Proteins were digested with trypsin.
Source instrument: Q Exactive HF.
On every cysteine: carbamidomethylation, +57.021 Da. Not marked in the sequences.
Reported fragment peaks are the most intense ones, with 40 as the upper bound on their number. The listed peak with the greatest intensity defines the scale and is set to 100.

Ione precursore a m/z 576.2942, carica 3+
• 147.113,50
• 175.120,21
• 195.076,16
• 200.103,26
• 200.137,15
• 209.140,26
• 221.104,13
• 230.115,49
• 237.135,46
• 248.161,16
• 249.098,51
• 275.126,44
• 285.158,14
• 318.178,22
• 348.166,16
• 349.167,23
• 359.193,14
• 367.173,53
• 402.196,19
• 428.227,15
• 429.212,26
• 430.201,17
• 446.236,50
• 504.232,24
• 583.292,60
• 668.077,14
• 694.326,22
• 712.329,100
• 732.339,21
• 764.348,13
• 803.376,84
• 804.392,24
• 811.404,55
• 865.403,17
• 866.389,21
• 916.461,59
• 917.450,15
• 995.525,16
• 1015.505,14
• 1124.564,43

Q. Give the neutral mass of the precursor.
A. Subtract 1.00728 from the m/z and multiply the result by 3: 1725.861 Da.

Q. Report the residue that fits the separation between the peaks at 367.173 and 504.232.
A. The spacing of 137.059 matches histidine (H), whose residue mass is 137.059.

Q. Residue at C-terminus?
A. K, lysine.

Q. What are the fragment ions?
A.
y1	147.113
y3	318.178
y4	446.236
y5	583.292
y6	712.329
y7	811.404
y9	995.525
y10	1124.564
b2	230.115
b3	367.173
b4	504.232
b6	732.339
b7	803.376
b7 2+	402.196
b8	916.461
y4-H2O	428.227
y4-NH3	429.212
y6-H2O	694.326
y14-H2O 2+	804.392
b3-H2O	349.167
internal HV-CO	209.140
internal HV	237.135
internal HH	275.126

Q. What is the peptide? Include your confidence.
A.
1) TQHHVEALVEHQNGK 99%

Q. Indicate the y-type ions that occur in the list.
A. y1, y3, y4, y5, y6, y7, y9 and y10.

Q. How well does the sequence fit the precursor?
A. Computed m/z 576.2922, giving +3.5 ppm error.